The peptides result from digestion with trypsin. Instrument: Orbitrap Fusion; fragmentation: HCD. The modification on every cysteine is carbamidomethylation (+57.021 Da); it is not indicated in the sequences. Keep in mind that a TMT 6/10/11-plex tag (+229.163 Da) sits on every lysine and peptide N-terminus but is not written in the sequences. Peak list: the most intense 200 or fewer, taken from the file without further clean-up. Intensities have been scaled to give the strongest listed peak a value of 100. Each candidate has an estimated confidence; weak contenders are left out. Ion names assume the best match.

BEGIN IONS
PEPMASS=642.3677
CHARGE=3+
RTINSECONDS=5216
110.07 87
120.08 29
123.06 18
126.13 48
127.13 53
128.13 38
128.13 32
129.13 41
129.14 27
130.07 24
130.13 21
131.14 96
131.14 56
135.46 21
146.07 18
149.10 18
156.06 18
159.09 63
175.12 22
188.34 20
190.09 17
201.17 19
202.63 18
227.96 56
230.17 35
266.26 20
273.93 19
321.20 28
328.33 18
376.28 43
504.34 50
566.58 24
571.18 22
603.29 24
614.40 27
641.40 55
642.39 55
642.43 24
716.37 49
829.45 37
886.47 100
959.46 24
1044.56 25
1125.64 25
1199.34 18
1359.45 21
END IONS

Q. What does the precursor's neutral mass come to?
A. (m/z − 1.00728) × 3 = 1924.081 Da.

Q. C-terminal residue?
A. K = lysine.

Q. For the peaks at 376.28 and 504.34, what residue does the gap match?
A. Here the gap is 128.06, a match for glutamine (Q) with its residue mass of 128.06.

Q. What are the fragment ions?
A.
110.07	imm(H)
126.13	reporter
127.13	reporter
128.13	reporter
128.13	reporter
129.13	reporter
129.14	reporter
130.13	reporter
131.14	reporter
131.14	reporter
159.09	imm(W)
230.17	whole tag
321.20	y3++
376.28	y1
504.34	y2
603.29	b3
716.37	b4
829.45	b5
886.47	b6

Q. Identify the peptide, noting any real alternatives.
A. EDELLGWLVHQK
Match probability: 99%

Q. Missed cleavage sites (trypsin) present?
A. No missed cleavages.